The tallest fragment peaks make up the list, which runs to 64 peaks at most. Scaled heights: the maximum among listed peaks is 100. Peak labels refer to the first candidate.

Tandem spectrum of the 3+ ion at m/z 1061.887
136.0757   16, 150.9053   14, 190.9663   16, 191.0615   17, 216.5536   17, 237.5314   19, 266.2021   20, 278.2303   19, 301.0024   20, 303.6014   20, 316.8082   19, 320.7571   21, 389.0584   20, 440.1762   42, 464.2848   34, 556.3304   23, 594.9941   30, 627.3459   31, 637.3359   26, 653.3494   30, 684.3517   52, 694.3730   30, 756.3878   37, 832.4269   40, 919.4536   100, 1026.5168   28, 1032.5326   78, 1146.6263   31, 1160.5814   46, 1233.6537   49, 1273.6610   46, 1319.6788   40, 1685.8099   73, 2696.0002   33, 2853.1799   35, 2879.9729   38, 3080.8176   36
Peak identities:
136.0757 imm(Y)
440.1762 b4-H2O
464.2848 y4
627.3459 y5
684.3517 b6
756.3878 y6
919.4536 y7
1032.5326 y8
1160.5814 b10
1273.6610 b11
1319.6788 y11
Top candidate: EVNDILFITDLLISDYSSLIYEYAVFK, very likely, 90%
PTMs: none | Theoretical neutral mass: 3182.6315 Da | Cleavages seen: 9 of 26 | Neutral mass: 3182.639 Da | Residues the ladder does not order: E1-L6, F7-D10, L12-Y16, S17-L19, A24-K27

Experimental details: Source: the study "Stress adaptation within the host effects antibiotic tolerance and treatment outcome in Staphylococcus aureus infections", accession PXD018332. Derived from Staphylococcus aureus. Sample details: extract: insoluble protein fraction, trypsin digest. The proteins underwent trypsin digestion. The measurements were made on Q Exactive.